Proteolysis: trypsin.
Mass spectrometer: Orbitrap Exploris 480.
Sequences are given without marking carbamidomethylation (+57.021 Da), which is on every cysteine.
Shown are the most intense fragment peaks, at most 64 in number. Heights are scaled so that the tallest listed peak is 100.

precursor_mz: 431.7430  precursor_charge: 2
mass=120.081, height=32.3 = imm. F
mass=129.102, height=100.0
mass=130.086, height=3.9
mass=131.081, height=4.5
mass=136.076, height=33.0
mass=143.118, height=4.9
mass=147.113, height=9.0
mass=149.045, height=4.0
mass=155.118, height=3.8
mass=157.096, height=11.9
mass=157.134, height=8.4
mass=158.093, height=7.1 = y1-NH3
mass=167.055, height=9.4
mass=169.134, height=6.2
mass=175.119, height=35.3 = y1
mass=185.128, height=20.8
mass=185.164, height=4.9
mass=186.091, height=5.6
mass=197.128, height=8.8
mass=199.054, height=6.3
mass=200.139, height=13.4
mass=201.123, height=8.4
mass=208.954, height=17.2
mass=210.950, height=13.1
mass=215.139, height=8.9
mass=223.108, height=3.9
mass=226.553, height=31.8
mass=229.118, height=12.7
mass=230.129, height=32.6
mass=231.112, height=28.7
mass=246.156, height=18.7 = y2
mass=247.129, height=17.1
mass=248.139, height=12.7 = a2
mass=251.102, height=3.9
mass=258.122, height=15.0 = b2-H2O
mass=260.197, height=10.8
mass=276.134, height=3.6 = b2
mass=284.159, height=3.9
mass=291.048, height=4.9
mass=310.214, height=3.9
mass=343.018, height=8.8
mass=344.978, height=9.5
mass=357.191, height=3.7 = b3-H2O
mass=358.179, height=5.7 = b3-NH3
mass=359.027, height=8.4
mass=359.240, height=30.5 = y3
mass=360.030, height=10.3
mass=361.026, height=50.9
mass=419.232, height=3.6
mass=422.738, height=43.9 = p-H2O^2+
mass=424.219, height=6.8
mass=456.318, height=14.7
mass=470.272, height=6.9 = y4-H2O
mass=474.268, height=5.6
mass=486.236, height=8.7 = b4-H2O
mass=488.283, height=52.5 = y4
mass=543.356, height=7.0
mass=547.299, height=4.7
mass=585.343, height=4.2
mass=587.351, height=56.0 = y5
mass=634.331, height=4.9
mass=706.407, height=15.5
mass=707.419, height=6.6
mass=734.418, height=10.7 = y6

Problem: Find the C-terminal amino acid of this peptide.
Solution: Residue: arginine (R).

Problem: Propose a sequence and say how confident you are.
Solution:
1. QFVEIAR: 99%